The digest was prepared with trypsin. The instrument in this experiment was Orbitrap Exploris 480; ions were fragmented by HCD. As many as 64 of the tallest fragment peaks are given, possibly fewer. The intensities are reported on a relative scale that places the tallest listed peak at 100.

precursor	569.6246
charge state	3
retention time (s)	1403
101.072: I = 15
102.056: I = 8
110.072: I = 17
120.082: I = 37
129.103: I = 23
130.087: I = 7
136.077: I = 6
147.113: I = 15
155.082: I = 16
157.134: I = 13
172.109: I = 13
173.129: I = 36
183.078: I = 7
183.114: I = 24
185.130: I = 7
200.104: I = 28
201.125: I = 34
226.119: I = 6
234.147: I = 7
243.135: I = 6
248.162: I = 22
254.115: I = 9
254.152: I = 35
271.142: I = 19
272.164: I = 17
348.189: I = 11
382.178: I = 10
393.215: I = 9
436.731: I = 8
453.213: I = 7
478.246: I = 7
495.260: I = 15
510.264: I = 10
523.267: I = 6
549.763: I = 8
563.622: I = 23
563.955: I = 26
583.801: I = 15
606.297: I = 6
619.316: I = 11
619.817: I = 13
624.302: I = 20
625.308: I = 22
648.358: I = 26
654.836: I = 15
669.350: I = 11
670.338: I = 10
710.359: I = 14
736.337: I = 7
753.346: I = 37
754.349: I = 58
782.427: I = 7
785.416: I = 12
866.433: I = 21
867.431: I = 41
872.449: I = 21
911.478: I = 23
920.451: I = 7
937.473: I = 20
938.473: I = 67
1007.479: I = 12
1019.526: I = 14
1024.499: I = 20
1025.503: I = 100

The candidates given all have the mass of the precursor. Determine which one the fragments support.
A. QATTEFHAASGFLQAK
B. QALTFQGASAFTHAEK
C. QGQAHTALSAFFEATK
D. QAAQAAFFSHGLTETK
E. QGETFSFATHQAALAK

Answer: D
The b and y ion matches total 2 for A, 2 for B, 2 for C, 15 for D and 1 for E.

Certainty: high
Marked peaks: 147.11 is y1; 248.16 is y2; 478.25 is y4; 648.36 is y6; 785.42 is y7; 393.22 is y7^2; 872.45 is y8; 436.73 is y8^2; 1019.53 is y9; 510.26 is y9^2; 583.80 is y10^2; 619.32 is y11^2; 654.84 is y12^2; 200.10 is b2; 271.14 is b3; 129.10 is y1-H2O; 130.09 is y1-NH3; 710.36 is y13-NH3^2; 183.08 is b2-NH3; 254.12 is b3-NH3; 382.18 is b4-NH3; 453.21 is b5-NH3; 523.27 is b6-H2O; 670.34 is b7-H2O; 549.76 is b11-H2O^2; 606.30 is b12-H2O^2; 101.07 is a1; 172.11 is a2; 563.62 is precursor-H2O^3; 563.96 is precursor-NH3^3; 102.06 is imm E; 110.07 is imm H; 120.08 is imm F; 619.82 is y11^2 13C
Likely also present: ISALEEFNSK, 2+, precursor 569.30. Ions: 201.13 is b2; 234.15 is y2; 272.16 is b3; 348.19 is y3; 495.26 is y4; 624.30 is y5; 753.35 is y6; 866.43 is y7; 937.47 is y8; 1024.50 is y9